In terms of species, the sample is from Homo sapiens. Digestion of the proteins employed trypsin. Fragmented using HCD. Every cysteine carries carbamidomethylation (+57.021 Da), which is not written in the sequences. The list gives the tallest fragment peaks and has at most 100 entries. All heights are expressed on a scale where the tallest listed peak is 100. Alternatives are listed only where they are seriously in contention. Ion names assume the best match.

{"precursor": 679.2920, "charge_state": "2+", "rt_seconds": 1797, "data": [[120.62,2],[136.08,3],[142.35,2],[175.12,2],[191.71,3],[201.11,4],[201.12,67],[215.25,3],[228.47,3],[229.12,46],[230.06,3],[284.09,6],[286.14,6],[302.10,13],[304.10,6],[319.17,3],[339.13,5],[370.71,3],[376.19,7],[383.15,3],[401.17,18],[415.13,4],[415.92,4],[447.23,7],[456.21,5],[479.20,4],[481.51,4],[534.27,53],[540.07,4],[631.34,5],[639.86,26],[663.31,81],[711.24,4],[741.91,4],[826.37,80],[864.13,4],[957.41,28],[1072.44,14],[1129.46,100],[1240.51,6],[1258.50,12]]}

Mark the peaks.
136.08: immonium Y, 175.12: y1+, 201.12: a2+, 229.12: b2+, 284.09: internal-EGD-H2O, 286.14: b3+, 302.10: internal-EGD, 304.10: internal-GDM, 376.19: y3+, 383.15: b4-H2O+, 401.17: b4+, 447.23: y4+, 534.27: y5+, 663.31: y6+, 826.37: y7+, 957.41: y8+, 1072.44: y9+, 1129.46: y10+, 1258.50: y11+

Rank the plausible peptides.
VEGDMYESANSR
Certainty: 99%